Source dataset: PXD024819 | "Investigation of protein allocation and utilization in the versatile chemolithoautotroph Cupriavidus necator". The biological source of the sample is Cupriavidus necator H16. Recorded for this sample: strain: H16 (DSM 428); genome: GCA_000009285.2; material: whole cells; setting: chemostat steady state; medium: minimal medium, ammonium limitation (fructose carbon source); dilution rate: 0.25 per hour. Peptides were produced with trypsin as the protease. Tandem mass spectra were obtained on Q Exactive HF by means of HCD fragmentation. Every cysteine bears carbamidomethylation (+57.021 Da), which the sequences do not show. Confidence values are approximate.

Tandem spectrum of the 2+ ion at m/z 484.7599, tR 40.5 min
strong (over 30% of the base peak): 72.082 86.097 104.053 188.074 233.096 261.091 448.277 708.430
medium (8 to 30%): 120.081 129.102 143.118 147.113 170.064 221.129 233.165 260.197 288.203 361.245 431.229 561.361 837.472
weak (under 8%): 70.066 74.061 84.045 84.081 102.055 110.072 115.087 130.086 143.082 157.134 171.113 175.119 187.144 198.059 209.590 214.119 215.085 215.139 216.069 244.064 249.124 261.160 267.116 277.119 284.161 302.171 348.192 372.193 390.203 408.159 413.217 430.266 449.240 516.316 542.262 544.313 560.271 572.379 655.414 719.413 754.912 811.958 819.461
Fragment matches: 147.11 y1, 260.20 y2, 361.25 y3, 448.28 y4, 561.36 y5, 708.43 y6, 837.47 y7, 261.09 b2, 408.16 b3, 129.10 y1-H2O, 130.09 y1-NH3, 430.27 y4-H2O, 819.46 y7-H2O, 233.10 a2, 187.14 internal TI-CO, 215.14 internal TI, 233.17 internal FI-CO, 249.12 internal EF-CO, 261.16 internal FI, 277.12 internal EF, 284.16 internal IST-H2O, 302.17 internal IST, 348.19 internal FIS, 372.19 internal EFI-H2O, 390.20 internal EFI, 449.24 internal FIST, 74.06 imm. T, 84.05 imm. E-H2O, 84.08 imm. K-NH3, 86.10 imm. L/I, 102.06 imm. E, 104.05 imm. M, 120.08 imm. F
Plausible peptides:
1. MEFISTIK (confidence 0.50)
2. MEFLSTIK (confidence 0.50)
The I/L forms fit the peaks equally well.
Observed mass: 967.505 Da